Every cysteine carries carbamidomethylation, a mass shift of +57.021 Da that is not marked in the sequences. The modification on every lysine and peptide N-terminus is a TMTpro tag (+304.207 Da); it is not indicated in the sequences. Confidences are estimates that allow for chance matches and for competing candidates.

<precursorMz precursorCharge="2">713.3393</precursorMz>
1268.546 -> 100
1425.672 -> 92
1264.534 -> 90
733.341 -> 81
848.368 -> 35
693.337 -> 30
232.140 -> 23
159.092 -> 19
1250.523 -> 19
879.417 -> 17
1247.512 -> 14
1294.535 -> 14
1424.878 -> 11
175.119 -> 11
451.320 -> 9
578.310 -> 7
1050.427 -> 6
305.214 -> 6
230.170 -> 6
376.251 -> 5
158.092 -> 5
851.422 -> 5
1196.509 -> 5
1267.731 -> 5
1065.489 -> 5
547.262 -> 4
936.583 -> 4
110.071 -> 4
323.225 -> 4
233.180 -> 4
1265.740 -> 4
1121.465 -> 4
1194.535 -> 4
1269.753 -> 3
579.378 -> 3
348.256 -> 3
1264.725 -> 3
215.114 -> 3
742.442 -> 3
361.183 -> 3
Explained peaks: y1 175.119, y2 232.140, y3 361.183, y4 547.262, y5 733.341, y6 848.368, y8 1050.427, b1 376.251, b3 578.310, b4 693.337, b5 879.417, b6 1065.489, b7 1194.535, y1-17 158.092, y2-17 215.114, a1 348.256, a5 851.422, prec 1425.672, immonium W 159.092, cleaved tag 305.214
Best candidate: ASDDWWEGR
How sure: 99%
Calculated monoisotopic mass: 1424.6645 Da
Error: -0.3 ppm
Bond coverage: 7 of 8
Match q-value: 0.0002

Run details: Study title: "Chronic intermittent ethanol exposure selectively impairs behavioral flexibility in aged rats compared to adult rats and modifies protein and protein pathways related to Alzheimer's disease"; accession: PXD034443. The sample material stems from Rattus norvegicus. Sample details: material: hippocampus; time: aged (70 weeks old at start); tmt mix: ethanol gavage and water gavage rats; fraction: 14. Enzymatic digestion was performed using trypsin. The measurements were made on Q Exactive HF.